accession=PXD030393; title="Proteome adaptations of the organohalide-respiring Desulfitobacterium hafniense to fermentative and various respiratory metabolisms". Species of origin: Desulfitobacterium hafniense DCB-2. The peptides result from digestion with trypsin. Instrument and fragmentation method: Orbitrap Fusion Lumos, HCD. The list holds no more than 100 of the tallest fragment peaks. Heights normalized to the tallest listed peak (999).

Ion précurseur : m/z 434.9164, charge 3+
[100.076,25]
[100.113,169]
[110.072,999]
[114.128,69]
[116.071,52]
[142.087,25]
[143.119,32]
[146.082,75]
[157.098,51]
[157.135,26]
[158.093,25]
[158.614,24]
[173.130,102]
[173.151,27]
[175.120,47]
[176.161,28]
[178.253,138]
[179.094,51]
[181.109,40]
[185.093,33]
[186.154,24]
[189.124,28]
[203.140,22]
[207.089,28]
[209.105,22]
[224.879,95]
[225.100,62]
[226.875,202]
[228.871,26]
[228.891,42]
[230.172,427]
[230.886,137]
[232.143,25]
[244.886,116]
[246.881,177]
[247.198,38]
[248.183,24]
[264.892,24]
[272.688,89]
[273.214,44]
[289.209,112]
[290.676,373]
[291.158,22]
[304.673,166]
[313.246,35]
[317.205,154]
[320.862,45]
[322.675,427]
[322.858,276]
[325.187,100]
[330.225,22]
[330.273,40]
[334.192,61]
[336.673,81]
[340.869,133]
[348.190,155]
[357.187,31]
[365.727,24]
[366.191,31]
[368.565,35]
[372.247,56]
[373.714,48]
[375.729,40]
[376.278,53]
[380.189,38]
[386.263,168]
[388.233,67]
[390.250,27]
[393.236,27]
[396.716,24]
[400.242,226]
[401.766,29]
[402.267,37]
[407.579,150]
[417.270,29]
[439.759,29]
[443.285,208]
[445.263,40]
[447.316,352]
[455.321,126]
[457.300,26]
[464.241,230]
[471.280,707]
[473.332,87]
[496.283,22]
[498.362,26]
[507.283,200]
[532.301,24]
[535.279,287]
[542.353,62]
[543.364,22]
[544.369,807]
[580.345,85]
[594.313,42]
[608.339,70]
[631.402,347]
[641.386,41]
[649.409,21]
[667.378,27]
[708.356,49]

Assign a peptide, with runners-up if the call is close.
[TMT6plex]-SM[Oxidation]AHSPK[TMT6plex]A - confident

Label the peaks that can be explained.
* 447.316 = y2
* 544.369 = y3
* 272.688 = y3²⁺
* 631.402 = y4
* 317.205 = b1
* 464.241 = b2
* 535.279 = b3
* 336.673 = b4²⁺
* 380.189 = b5²⁺
* 375.729 = y5-H2O²⁺
* 400.242 = b2-CH4SO
* 471.280 = b3-CH4SO
* 608.339 = b4-CH4SO
* 289.209 = a1
* 507.283 = a3
* 542.353 = internal SPK[TMT6plex]
* 110.072 = imm. H
* 230.172 = tag ion